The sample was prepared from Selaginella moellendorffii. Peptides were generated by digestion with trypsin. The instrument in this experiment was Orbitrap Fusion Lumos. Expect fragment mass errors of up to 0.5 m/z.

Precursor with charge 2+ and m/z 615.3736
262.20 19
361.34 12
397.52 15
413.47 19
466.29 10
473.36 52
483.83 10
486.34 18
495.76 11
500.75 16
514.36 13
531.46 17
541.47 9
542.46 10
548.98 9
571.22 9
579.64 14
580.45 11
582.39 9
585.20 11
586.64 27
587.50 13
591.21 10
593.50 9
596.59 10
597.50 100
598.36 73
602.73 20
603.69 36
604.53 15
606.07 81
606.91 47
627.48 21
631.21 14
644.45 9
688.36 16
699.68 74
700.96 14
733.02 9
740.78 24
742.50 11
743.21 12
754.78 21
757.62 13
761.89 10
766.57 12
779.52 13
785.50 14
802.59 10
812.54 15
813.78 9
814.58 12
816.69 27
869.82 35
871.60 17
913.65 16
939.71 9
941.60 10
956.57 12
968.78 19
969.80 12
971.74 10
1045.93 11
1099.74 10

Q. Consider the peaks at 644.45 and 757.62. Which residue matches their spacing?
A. gap=113.17; residue=leucine or isoleucine (L/I); residue mass=113.08

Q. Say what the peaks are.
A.
  473.36 y(4)
  586.64 y(5) +L
  699.68 y(6) +L
  812.54 y(7) +I
  869.82 y(8) +G
  968.78 y(9) +V
  262.20 b(2) +FN
  361.34 b(3) +V
  531.46 b(5) +GI
  644.45 b(6) +L
  757.62 b(7) +L
  956.57 b(9) +AQ
  514.36 b(5)-NH3
  627.48 b(6)-NH3
  939.71 b(9)-NH3
  606.07 precursor-H2O++
  587.50 y(5) isotope
  969.80 y(9) isotope

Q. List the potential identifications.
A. FNVGILLAQVR - 0.99

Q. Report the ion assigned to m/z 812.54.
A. The peak at m/z 812.54 is assigned to y(7), which represents the last 7 residues (ILLAQVR), charge 1+.

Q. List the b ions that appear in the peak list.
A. b2, b3, b5, b6, b7 and b9.

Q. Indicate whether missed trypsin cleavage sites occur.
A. Zero.

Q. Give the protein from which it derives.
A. glutamine--tRNA ligase (SELMODRAFT_168502, D8R589), residues 143 to 153; the same sequence is also encoded elsewhere (other genes: 1).